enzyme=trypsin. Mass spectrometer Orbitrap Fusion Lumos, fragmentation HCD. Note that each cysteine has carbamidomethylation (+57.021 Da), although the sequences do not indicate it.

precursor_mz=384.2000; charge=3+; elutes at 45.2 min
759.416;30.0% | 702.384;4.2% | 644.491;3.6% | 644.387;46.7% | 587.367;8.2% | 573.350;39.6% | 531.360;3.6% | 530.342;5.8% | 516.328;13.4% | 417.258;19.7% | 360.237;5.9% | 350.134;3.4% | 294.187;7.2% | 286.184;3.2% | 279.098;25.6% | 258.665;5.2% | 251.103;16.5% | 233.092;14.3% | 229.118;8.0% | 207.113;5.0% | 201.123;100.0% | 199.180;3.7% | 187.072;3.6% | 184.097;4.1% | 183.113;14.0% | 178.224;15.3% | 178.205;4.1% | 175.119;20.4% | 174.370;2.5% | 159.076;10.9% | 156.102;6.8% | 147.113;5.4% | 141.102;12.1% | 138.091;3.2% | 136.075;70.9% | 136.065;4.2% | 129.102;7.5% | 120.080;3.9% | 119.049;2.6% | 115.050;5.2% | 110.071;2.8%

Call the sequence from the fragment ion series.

For the precursor at m/z 384.2000 in charge state 3+, the neutral mass is 1149.578 Da.

y series, reading in from the C-terminus, initial value water plus a proton (19.018):
y1 175.119: +156.101 = R
y? 417.258: +242.139 = a gap consistent with E + L/I, or K + N
y? 516.328: +99.070 = V
y? 573.350: +57.022 = G
y? 644.387: +71.037 = A
y? 759.416: +115.029 = D
Subtract the last y ion from the whole peptide (MH+): 391.17 = an unassigned stretch

Combined: [gap 391.17]DAGV[gap 242.139]R. These steps give only the mass of each gap.

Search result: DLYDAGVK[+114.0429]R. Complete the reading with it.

DLY accounts for the 391.17 gap (calc. 391.174).
K[+114.0429] accounts for the 242.139 gap (calc. 242.138).
The whole peptide comes to 1149.578 Da, against 1149.578 measured.

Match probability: 99%
Identified fragments: {"immonium Y": 136.08, "int. DA-CO": 159.08, "y1": 175.12, "int. DA": 187.07, "a2": 201.12, "b2": 229.12, "int. YD-CO": 251.10, "y3++": 258.67, "int. YD": 279.10, "int. YDA": 350.13, "y2": 417.26, "y3": 516.33, "y4": 573.35, "y5": 644.39, "y6": 759.42}